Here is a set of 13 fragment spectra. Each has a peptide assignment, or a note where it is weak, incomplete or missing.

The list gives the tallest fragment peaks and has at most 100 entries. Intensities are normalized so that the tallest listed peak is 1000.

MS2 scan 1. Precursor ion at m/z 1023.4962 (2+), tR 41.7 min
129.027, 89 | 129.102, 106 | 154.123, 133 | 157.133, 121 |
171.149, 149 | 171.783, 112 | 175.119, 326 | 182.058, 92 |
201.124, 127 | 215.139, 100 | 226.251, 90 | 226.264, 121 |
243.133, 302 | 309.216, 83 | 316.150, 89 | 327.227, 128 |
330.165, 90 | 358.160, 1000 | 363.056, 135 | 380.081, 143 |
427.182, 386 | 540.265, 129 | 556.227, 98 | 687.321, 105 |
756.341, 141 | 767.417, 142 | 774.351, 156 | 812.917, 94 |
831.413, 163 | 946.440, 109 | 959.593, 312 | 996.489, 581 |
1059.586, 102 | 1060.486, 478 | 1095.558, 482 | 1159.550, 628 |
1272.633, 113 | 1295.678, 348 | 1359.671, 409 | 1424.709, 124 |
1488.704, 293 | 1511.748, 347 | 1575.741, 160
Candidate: LEDLSESIVNDFAYM[Oxidation]K[Formyl]K (prob. 85%)
PTMs: oxidation on M15 and formylation on K16 | Bond coverage: 10 of 16 | Residues whose order the peaks leave open: L1-E2, F12-K17
Fragment matches: y1-H2O+ = 129.102, int LS = 201.124, a2+ = 215.139, b2+ = 243.133, int DLS = 316.150, a3+ = 330.165, b3+ = 358.160, b5-H2O+ = 540.265, b6+ = 687.321, b7-H2O+ = 756.341, y6-CH4SO+ = 767.417, b7+ = 774.351, y6+ = 831.413, y7+ = 946.440, y8+ = 1060.486, y9+ = 1159.550, y10+ = 1272.633, y11+ = 1359.671, y12-CH4SO+ = 1424.709, y12+ = 1488.704, y13-CH4SO+ = 1511.748, y13+ = 1575.741

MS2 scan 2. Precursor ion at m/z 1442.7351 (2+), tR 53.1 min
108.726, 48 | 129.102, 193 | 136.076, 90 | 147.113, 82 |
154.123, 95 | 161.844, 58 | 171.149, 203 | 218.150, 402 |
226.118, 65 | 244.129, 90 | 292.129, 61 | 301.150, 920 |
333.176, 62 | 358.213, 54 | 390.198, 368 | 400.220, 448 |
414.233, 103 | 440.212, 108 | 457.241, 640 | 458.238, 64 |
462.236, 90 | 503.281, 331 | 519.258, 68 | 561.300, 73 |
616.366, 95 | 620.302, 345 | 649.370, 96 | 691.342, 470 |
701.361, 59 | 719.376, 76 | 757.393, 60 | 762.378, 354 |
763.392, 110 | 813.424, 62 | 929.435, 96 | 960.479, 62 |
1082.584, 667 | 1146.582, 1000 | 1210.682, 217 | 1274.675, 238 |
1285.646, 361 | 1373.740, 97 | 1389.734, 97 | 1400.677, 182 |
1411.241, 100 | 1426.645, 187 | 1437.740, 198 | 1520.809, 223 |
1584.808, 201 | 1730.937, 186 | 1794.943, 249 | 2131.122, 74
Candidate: [Carbamyl]-SLGVGYAAVDNPIFYKPNTAM[Oxidation]LLGDAK (prob. 90%)
PTMs: carbamylation on the N-terminus and oxidation on M21 | Bond coverage: 18 of 26 | Residues whose order the peaks leave open: S1-L2, V9-N11, P12-I13, P17-M21
Fragment matches: y1-H2O+ = 129.102, imm(Y) = 136.076, y1+ = 147.113, y2+ = 218.150, b2-H2O+ = 226.118, b2+ = 244.129, int GYA = 292.129, b3+ = 301.150, y3+ = 333.176, int PIF = 358.213, y4+ = 390.198, b4+ = 400.220, int DNPI = 440.212, b5+ = 457.241, y5+ = 503.281, y6+ = 616.366, b6+ = 620.302, int PIFYK = 649.370, b7+ = 691.342, y13++ = 719.376, b8+ = 762.378, y11-CH4SO+ = 1082.584, y11+ = 1146.582, y12-CH4SO+ = 1210.682, y12+ = 1274.675, y13-CH4SO+ = 1373.740, y13+ = 1437.740, y14-CH4SO+ = 1520.809, y14+ = 1584.808, y16-CH4SO+ = 1730.937, y16+ = 1794.943

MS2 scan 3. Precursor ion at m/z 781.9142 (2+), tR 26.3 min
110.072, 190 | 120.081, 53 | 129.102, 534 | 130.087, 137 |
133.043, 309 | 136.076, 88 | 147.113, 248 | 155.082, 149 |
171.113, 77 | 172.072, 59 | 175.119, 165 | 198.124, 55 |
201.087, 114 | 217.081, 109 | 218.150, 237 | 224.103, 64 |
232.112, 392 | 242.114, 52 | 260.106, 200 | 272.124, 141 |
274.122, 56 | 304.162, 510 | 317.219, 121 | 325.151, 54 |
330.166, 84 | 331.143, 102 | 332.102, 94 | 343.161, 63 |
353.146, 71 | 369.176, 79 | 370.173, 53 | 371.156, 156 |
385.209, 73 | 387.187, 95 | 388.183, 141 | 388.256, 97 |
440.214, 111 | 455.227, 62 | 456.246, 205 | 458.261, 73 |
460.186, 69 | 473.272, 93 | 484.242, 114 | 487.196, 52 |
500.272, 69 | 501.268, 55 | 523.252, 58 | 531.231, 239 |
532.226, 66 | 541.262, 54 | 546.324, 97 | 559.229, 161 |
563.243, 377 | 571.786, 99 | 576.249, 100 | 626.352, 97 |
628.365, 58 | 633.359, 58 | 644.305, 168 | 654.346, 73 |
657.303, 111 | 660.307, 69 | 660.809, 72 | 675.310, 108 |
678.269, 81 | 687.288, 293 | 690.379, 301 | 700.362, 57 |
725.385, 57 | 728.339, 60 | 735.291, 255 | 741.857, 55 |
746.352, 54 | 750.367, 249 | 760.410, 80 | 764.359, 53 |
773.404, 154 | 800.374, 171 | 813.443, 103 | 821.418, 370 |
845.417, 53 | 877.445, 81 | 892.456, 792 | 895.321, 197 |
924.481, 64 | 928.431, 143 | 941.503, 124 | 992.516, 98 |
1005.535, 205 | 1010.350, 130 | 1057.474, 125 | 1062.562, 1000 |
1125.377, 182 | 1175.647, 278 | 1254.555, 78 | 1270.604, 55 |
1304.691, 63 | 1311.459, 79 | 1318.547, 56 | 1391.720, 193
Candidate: [Carbamyl]-KSEIGIAMGSGTAVAK (prob. 90%)
PTMs: carbamylation on the N-terminus | Bond coverage: 14 of 15 | Residues whose order the peaks leave open: G11-T12
Fragment matches: y1-H2O+ = 129.102, y1-NH3+ = 130.087, y1+ = 147.113, y2+ = 218.150, b2-NH3+ = 242.114, int AMG = 260.106, y3+ = 317.219, int SEI = 330.166, b3-H2O+ = 370.173, b3-NH3+ = 371.156, int SEIG = 387.187, b3+ = 388.183, y4+ = 388.256, a4+ = 473.272, b4-NH3+ = 484.242, b4+ = 501.268, b5-NH3+ = 541.262, y6+ = 546.324, y7+ = 633.359, b6-NH3+ = 654.346, y8+ = 690.379, b7-NH3+ = 725.385, prec-NH3++ = 773.404, y9+ = 821.418, y10+ = 892.456, y11+ = 1005.535, y12+ = 1062.562, y13+ = 1175.647, y14+ = 1304.691, y15+ = 1391.720

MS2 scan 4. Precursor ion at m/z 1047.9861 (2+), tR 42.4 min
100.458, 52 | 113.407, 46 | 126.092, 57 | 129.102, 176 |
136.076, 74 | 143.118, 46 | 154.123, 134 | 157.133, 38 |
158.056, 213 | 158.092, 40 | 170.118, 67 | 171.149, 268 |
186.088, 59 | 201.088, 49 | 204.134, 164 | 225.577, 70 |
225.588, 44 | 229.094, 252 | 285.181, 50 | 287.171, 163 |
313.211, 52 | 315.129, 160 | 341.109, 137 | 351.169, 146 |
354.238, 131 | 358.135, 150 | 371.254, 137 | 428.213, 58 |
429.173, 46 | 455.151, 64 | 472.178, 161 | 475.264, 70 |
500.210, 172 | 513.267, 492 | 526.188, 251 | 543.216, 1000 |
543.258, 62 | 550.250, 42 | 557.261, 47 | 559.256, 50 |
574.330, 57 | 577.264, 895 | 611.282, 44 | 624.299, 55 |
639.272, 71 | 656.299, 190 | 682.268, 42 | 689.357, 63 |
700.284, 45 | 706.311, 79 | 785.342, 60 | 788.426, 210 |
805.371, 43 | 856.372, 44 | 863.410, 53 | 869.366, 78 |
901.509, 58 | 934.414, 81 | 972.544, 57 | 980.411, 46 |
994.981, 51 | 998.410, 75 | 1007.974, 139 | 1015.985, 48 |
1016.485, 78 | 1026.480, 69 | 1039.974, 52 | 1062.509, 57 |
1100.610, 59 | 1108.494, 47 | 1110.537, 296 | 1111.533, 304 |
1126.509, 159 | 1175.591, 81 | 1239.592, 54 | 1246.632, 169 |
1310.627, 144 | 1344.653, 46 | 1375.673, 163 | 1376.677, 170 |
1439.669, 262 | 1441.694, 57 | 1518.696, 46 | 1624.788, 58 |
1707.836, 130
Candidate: [Carbamyl]-NAENAIEALKEYEPEM[Oxidation]GK (prob. 90%)
PTMs: carbamylation on the N-terminus and oxidation on M16 | Bond coverage: 15 of 17 | Residues whose order the peaks leave open: P14-E15, G17-K18
Fragment matches: y1-H2O+ = 129.102, imm(Y) = 136.076, b1+ = 158.056, int NA-CO = 158.092, int NA = 186.088, int AE = 201.088, y2+ = 204.134, b2+ = 229.094, y3-CH4SO+ = 287.171, int AEN = 315.129, b3-NH3+ = 341.109, y3+ = 351.169, b3+ = 358.135, int ENAI = 428.213, b4-NH3+ = 455.151, b4+ = 472.178, y5-CH4SO+ = 513.267, b5-NH3+ = 526.188, b5+ = 543.216, int KEYE = 550.250, y5-H2O+ = 559.256, y5+ = 577.264, b6-NH3+ = 639.272, b6+ = 656.299, y6+ = 706.311, b7+ = 785.342, y7-CH4SO+ = 805.371, b8+ = 856.372, y7+ = 869.366, y8-CH4SO+ = 934.414, y8-H2O+ = 980.411, y8+ = 998.410, prec-CH4SO++ = 1015.985, prec-CH4SO++ M+1 = 1016.485, y9-CH4SO+ = 1062.509, y9-H2O+ = 1108.494, y9+ = 1126.509, y10-CH4SO+ = 1175.591, y10+ = 1239.592, y11-CH4SO+ = 1246.632, y11+ = 1310.627, y12-CH4SO+ = 1375.673, y12-CH4SO+ M+1 = 1376.677, y12+ = 1439.669, b13+ = 1518.696

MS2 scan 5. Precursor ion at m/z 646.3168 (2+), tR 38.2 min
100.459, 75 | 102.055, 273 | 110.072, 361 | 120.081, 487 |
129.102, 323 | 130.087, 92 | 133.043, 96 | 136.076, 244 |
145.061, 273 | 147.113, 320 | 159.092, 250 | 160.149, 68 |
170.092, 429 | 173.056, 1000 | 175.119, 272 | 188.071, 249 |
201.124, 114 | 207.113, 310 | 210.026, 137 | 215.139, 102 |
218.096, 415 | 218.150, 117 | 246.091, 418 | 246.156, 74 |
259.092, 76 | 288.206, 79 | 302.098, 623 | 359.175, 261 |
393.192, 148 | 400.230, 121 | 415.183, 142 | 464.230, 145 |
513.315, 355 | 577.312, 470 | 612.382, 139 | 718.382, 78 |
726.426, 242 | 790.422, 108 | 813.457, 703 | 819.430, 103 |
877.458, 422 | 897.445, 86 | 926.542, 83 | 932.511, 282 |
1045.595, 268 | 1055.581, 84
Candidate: [Carbamyl]-EELSNVLAAM[Oxidation]R (prob. 90%)
PTMs: carbamylation on the N-terminus and oxidation on M10 | Bond coverage: 8 of 10 | Residues whose order the peaks leave open: N5-V6, A9-M10
Fragment matches: imm(E) = 102.055, a1+ = 145.061, b1+ = 173.056, y1+ = 175.119, b2+ = 302.098, y3+ = 393.192, y4-CH4SO+ = 400.230, b3+ = 415.183, y4+ = 464.230, y5-CH4SO+ = 513.315, y5+ = 577.312, y6-CH4SO+ = 612.382, y7-CH4SO+ = 726.426, y7+ = 790.422, y8-CH4SO+ = 813.457, y8+ = 877.458, y9-CH4SO+ = 926.542, y10-CH4SO+ = 1055.581

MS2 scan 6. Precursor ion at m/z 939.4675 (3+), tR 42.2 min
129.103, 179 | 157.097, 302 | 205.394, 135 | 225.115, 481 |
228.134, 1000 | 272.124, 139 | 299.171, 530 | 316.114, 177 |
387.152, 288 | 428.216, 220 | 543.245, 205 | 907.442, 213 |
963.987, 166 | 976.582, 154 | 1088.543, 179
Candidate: [Carbamyl]-LAAEDVTFIGPDTHAIQAM[Oxidation]GDKIESK (prob. 40%)
Fragment matches: a1+ = 129.103, b1+ = 157.097, b2+ = 228.134, int AAE = 272.124, b3+ = 299.171, int AED = 316.114, int AAED = 387.152, b4+ = 428.216, b5+ = 543.245, y17++ = 907.442, y18++ = 963.987

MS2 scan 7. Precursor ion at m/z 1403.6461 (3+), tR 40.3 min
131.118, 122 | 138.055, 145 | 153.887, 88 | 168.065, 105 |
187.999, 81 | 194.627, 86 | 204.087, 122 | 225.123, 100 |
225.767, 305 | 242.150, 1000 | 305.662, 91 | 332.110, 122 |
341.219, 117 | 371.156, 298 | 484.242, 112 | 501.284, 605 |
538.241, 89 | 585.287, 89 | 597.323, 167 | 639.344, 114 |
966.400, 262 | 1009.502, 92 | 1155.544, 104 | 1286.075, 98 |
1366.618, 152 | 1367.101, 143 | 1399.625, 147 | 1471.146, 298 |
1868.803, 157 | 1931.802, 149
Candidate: IQVDESPSADLLGSPEPLATQQPQEEEEHC[Carbamidomethyl]ASSM[Oxidation]PWAK with an M+1 precursor (prob. 40%); or IQVDESPSADLLGSPEPLATQQ[Deamidated]PQEEEEHC[Carbamidomethyl]ASSM[Oxidation]PWAK (prob. 10%); or IQVDESPSADLLGSPEPLATQ[Deamidated]QPQEEEEHC[Carbamidomethyl]ASSM[Oxidation]PWAK (prob. 5%)
Either deamidation, or the instrument picked a heavier isotope.
Fragment matches under the best match: b2-NH3+ = 225.123, b2+ = 242.150, int DES = 332.110, b3+ = 341.219, int PSAD = 371.156, int PSADL = 484.242, y4+ = 501.284, b5+ = 585.287, int PSADLL = 597.323, int PLATQQ = 639.344, y16++ = 966.400, b11+ = 1155.544, y16+ = 1931.802

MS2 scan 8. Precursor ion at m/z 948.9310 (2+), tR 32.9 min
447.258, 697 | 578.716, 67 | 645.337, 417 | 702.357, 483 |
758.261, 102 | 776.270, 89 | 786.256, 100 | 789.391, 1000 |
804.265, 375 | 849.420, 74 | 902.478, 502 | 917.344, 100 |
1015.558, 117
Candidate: SVENC[Carbamidomethyl]MC[Carbamidomethyl]ILHNLSYR with an M+1 precursor (prob. 60%)
Fragment matches: y6+ = 789.391, y7+ = 902.478, y8+ = 1015.558

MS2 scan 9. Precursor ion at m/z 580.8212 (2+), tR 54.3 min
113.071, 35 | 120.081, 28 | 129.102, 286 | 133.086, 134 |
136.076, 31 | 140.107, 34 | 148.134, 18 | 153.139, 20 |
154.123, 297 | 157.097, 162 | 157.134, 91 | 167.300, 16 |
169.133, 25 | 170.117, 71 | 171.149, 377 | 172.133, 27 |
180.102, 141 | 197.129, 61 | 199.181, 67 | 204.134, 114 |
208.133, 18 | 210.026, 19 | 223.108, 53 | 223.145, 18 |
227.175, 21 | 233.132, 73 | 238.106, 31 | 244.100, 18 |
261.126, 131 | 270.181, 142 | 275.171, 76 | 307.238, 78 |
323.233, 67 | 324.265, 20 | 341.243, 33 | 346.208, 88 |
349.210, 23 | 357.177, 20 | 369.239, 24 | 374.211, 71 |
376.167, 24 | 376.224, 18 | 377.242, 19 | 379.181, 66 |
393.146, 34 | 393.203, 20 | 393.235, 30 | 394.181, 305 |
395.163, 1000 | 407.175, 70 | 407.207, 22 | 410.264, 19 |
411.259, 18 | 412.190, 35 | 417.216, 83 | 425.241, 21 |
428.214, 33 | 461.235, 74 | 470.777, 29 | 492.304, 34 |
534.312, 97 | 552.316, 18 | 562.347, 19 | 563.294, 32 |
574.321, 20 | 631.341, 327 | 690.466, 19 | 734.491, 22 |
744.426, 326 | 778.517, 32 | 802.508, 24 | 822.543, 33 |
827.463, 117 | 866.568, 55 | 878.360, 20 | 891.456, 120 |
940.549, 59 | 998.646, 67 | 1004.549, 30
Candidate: [Carbamyl]-ILM[Oxidation]LGLDAAGK (prob. 85%)
PTMs: carbamylation on the N-terminus and oxidation on M3 | Bond coverage: 9 of 10 | Residues whose order the peaks leave open: G10-K11
Fragment matches: a1+ = 129.102, b1+ = 157.097, y2+ = 204.134, b2+ = 270.181, y3+ = 275.171, y4+ = 346.208, int GLDA = 357.177, int LM[Oxidation]L = 374.211, b3+ = 417.216, y5+ = 461.235, y6+ = 574.321, y7+ = 631.341, y8+ = 744.426, y9-CH4SO+ = 827.463, y9+ = 891.456, y10-CH4SO+ = 940.549, y10+ = 1004.549

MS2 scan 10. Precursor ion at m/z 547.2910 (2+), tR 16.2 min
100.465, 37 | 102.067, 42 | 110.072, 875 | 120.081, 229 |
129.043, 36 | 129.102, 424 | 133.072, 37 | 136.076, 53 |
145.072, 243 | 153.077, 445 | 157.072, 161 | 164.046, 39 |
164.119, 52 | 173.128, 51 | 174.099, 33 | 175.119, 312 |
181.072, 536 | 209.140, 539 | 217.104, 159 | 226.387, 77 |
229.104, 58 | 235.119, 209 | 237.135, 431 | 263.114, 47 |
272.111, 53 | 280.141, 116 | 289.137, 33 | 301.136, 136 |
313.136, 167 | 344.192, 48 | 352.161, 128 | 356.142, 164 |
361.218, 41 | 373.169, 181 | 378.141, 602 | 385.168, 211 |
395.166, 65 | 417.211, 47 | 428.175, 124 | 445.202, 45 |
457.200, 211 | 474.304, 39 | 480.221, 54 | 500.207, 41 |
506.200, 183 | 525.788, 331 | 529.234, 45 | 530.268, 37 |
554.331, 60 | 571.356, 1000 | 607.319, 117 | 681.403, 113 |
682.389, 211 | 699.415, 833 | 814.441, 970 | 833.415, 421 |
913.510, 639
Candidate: [Carbamyl]-HVDQPLSVR (prob. 90%)
PTMs: carbamylation on the N-terminus | Bond coverage: 7 of 8 | Residues whose order the peaks leave open: S7-V8
Fragment matches: imm(H) = 110.072, a1+ = 153.077, y1+ = 175.119, b1+ = 181.072, b2+ = 280.141, y3-NH3+ = 344.192, y3+ = 361.218, b3+ = 395.166, y4+ = 474.304, b4-NH3+ = 506.200, y5-NH3+ = 554.331, y5+ = 571.356, y6-H2O+ = 681.403, y6-NH3+ = 682.389, y6+ = 699.415, y7+ = 814.441, y8+ = 913.510

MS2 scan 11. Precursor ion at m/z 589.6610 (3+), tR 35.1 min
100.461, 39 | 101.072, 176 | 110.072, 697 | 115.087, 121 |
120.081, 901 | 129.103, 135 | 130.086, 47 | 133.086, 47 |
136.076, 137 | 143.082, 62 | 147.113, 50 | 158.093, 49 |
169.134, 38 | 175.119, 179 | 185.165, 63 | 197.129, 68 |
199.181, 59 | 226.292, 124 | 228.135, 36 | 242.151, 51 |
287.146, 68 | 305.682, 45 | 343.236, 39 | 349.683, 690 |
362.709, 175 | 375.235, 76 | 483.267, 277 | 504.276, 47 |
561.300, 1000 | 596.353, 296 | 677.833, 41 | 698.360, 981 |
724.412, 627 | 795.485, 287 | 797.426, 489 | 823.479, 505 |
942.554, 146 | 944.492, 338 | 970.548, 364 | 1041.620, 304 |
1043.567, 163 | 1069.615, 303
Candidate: [Carbamyl]-SRPVLQVFVHGESLR (prob. 75%)
Fragment matches: imm(Q) = 101.072, imm(H) = 110.072, imm(F) = 120.081, y1-NH3+ = 158.093, int PV-CO = 169.134, y1+ = 175.119, int PV = 197.129, int QV = 228.135, int LQ = 242.151, b2+ = 287.146, y6++ = 349.683, b6++ = 362.709, y3+ = 375.235, b4+ = 483.267, y4+ = 504.276, y5+ = 561.300, b5+ = 596.353, y6+ = 698.360, b6+ = 724.412, a7+ = 795.485, y7+ = 797.426, b7+ = 823.479, a8+ = 942.554, y8+ = 944.492, b8+ = 970.548, a9+ = 1041.620, y9+ = 1043.567, b9+ = 1069.615

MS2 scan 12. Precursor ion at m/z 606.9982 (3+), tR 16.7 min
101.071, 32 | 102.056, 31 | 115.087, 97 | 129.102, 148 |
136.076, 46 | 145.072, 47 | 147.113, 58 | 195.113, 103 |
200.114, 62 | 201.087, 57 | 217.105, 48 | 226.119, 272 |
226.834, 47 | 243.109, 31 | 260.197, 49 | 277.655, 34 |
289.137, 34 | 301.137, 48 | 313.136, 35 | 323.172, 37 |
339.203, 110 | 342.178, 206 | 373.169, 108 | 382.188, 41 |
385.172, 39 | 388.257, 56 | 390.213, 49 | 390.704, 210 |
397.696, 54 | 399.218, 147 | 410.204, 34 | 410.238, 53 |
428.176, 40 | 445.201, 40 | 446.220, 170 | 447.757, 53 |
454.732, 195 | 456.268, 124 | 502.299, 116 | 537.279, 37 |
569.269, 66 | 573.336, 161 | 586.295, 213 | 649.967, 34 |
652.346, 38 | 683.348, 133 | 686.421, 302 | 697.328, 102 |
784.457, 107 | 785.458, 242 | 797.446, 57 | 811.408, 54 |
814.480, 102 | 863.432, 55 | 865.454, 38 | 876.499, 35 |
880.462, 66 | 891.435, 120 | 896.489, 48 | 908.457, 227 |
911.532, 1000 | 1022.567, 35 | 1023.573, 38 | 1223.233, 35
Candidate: [Carbamyl]-RKEEPPQPQLANGALK (prob. 90%)
PTMs: carbamylation on the N-terminus | Bond coverage: 12 of 15 | Residues whose order the peaks leave open: K2-E4, G13-A14
Fragment matches: imm(Q) = 101.071, imm(E) = 102.056, y1-H2O+ = 129.102, y1+ = 147.113, int PP = 195.113, b1+ = 200.114, int PQ = 226.119, int ANG = 243.109, y2+ = 260.197, int PPQ = 323.172, int PQL = 339.203, b5++ = 342.178, b6-NH3++ = 382.188, y4+ = 388.257, b6++ = 390.704, int PQLA = 410.238, b7-NH3++ = 446.220, y9-NH3++ = 447.757, b7++ = 454.732, y9++ = 456.268, y5+ = 502.299, b4-NH3+ = 569.269, y6+ = 573.336, b4+ = 586.295, b5+ = 683.348, y7+ = 686.421, y8-NH3+ = 797.446, y8+ = 814.480, a7+ = 880.462, b7-NH3+ = 891.435, b7+ = 908.457, y9+ = 911.532, y10-NH3+ = 1022.567, y10-NH3+ M+1 = 1023.573

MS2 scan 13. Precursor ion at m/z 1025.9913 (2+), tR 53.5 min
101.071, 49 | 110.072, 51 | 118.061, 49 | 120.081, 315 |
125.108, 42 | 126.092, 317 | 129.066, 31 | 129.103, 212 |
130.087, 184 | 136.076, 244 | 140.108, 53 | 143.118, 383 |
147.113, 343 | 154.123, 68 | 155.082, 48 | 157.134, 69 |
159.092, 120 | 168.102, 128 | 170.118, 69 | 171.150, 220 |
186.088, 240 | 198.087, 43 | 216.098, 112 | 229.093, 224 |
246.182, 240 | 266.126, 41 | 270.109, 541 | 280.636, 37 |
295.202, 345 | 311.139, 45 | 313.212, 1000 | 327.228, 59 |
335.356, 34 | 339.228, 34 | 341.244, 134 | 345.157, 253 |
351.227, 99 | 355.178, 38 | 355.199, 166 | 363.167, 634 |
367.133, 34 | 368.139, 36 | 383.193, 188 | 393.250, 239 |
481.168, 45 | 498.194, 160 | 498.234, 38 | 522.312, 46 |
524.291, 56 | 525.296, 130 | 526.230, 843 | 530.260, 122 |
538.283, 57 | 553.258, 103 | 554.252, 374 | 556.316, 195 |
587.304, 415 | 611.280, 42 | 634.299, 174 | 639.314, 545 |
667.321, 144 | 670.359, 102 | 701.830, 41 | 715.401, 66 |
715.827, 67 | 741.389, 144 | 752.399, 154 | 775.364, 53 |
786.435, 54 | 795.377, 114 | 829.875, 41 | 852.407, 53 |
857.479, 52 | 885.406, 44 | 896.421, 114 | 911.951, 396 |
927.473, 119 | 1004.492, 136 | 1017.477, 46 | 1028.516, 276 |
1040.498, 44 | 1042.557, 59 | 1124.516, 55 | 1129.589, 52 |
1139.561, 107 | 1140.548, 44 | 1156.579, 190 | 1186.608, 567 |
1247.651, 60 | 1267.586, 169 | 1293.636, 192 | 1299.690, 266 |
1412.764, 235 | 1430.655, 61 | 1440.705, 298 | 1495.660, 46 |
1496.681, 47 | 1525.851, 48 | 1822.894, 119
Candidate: [Carbamyl]-GQPGDIFHQTWANYFVK (prob. 85%)
PTMs: carbamylation on the N-terminus | Bond coverage: 13 of 16 | Residues whose order the peaks leave open: G1-Q2, P3-D5
Fragment matches: imm(Q) = 101.071, imm(H) = 110.072, imm(F) = 120.081, y1-H2O+ = 129.103, y1-NH3+ = 130.087, imm(Y) = 136.076, y1+ = 147.113, imm(W) = 159.092, b2+ = 229.093, y2+ = 246.182, int PGD = 270.109, int PGDI = 383.193, y3+ = 393.250, b5-NH3+ = 481.168, b5+ = 498.194, int PGDIF = 530.260, b10-NH3++ = 554.252, y4+ = 556.316, b6+ = 611.280, int PGDIFH = 667.321, y5+ = 670.359, y6+ = 741.389, b14++ = 829.875, y15++ = 911.951, y7+ = 927.473, prec-NH3++ = 1017.477, y8+ = 1028.516, b10+ = 1124.516, y9-NH3+ = 1139.561, y9+ = 1156.579, y10+ = 1293.636, y11+ = 1440.705, b13+ = 1495.660, y15+ = 1822.894

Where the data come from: Species sampled: Mus musculus. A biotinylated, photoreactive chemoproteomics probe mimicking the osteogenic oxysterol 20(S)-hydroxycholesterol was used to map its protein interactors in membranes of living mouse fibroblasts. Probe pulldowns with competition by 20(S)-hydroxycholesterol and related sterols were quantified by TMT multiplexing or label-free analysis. Biotinylated probe pulldowns from NIH3T3 cell lysates; on-bead reduction, alkylation and trypsin digestion; C18 stage-tip desalting; TMT6/TMT10 labelling or label-free; Orbitrap Eclipse with real-time search and Q Exactive HF. Sample details: strain: NIH3T3; material: cell lysate; extract: biotinylated 20(S)-hydroxycholesterol probe pulldown. Digest: trypsin. The fragmentation method was HCD.